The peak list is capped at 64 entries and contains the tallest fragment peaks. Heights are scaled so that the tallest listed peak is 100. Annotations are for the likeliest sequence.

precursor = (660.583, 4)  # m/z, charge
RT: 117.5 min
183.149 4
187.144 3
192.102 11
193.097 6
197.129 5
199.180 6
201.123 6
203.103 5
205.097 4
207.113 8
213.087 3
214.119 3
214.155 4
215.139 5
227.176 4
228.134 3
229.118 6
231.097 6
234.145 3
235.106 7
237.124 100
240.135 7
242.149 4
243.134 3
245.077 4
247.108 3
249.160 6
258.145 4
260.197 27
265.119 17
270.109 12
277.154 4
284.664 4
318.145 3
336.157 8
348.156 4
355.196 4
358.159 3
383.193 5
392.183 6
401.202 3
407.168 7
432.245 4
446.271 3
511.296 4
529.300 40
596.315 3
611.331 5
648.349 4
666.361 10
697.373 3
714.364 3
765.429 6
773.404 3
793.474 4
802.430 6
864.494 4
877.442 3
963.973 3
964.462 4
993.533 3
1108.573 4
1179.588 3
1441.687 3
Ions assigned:
201.123,int LD-CO
207.113,int AY-CO
215.139,int LE-CO
229.118,int LD
235.106,int AY
237.124,a(2)
240.135,int EK-H2O
243.134,int LE
245.077,int DE
247.108,b(2)-H2O
249.160,int YL-CO
258.145,int EK
260.197,y(2)
265.119,b(2)
270.109,int PGD
277.154,int YL
318.145,int YTA-H2O
336.157,int YTA
348.156,b(3)-H2O
358.159,int DLE
383.193,int PGDL
392.183,int YLD
407.168,int HPGD
432.245,y(4)
511.296,y(5)-H2O
529.300,y(5)
648.349,y(6)-H2O
666.361,y(6)
765.429,y(7)
864.494,y(8)
963.973,y(17)++
993.533,y(9)
1108.573,y(10)
1179.588,y(11)
1441.687,y(13)
Match: TYTAYLDLEKDFADEVVHPGDLK
Conf.: near certain
Could also be: n/a
Calculated mass: 2638.2803 Da
Matched intensity: 74%
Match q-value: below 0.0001
Taxon: Felis catus
Stretches of unproven order: T1-Y2, T3-L6, D7-K10, D11-F12, G20-D21, L22-K23

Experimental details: Biological source: Felis catus. Recorded for this sample: material: brain tissue; health: healthy. For digestion, trypsin was used. Acquisition: HCD on Q Exactive HF.